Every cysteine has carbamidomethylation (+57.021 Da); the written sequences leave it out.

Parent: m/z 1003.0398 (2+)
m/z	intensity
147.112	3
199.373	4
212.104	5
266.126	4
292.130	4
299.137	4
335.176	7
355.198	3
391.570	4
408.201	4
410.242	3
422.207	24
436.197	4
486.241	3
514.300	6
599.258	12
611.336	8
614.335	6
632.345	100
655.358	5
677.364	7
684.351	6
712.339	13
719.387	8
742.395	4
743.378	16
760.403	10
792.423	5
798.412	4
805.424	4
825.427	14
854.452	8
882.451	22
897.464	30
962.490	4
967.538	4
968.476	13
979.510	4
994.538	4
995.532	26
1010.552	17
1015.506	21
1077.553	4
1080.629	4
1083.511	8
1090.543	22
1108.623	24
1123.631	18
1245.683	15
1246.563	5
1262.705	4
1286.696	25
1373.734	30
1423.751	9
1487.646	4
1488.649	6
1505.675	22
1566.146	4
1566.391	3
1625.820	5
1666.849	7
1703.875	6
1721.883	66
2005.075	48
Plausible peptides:
* LGLPNSHYLIHQPLSGMK, secure
Modifications: none
Mass error: +1.8 ppm
Cleavages seen: 11 of 17
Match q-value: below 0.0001
Protein: ATP-dependent Clp protease proteolytic subunit (clpP, A0A0B7GZ26)
Precursor neutral mass: 2004.065 Da
Ion assignments: y1 (147.112) | int(PN) (212.104) | int(HQ) (266.126) | int(PNS) (299.137) | y3 (335.176) | int(PLSG) (355.198) | y4 (422.207) | int(PNSH) (436.197) | int(PLSGM) (486.241) | int(PNSHY) (599.258) | y6-H2O (614.335) | y6 (632.345) | int(PNSHYL) (712.339) | b7 (719.387) | y7-H2O (742.395) | y7-NH3 (743.378) | y7 (760.403) | a8 (854.452) | b8 (882.451) | y8 (897.464) | a9 (967.538) | b9 (995.532) | y9 (1010.552) | a10 (1080.629) | b10 (1108.623) | y10 (1123.631) | b11 (1245.683) | y11 (1286.696) | b12 (1373.734) | y12 (1423.751) | y15-H2O (1703.875) | y15 (1721.883) | precursor (2005.075)
Another precursor seems to contribute: GEYQVIHLHPVNHAAYYPGSYPMHVK/3 at m/z 1003.16, with y5 (611.336) | y9 (1015.506) | b9 (1077.553) | b15 (1666.849)

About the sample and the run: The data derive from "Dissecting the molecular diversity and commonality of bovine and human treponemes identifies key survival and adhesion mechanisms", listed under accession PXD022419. Sample conditions: organism: Treponema phagedenis; material: cell pellet. Proteins were cut into peptides with trypsin. For these measurements the instrument was Q Exactive.